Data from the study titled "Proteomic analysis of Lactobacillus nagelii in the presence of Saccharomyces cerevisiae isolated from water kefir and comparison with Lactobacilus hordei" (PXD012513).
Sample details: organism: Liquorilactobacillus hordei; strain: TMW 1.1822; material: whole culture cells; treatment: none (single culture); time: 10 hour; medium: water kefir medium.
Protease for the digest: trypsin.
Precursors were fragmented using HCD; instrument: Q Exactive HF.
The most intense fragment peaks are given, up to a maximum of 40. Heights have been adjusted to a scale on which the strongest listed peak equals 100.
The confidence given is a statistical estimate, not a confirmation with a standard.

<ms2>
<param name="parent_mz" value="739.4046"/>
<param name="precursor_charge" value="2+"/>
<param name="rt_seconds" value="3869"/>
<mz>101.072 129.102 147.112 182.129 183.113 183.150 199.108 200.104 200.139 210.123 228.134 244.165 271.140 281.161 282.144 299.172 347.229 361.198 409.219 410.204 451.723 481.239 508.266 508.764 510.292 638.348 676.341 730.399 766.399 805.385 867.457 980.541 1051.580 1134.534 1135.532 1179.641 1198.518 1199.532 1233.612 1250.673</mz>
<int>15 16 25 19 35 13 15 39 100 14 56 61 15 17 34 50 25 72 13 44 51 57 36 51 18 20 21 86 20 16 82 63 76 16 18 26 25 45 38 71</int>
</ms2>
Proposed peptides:
  QVAQALTQQYSLK [confident]
Modifications: none
Formula: C65H108N18O21
Theoretical neutral mass: 1476.7936 Da
Taxon: Liquorilactobacillus hordei
Precursor neutral mass: 1476.795 Da
Residues whose order the peaks leave open: Q1-V2, T7-Q8, S11-L12
Peak annotations:
- 200.14: a2
- 730.40: p-18^2+
- 867.46: y7
- 1051.58: y9
- 1250.67: y11
- 980.54: y8
- 481.24: b5-17
- 228.13: b2
- 299.17: b3
- 410.20: b4-17
- 200.10: int(AQ)
- 282.14: b3-17
- 1179.64: y10
- 347.23: y3
- 147.11: y1
- 638.35: y5
- 510.29: y4
- 281.16: b3-18
- 129.10: y1-18
- 101.07: a1
- 271.14: int(AQA)
- 210.12: b2-18
- 409.22: b4-18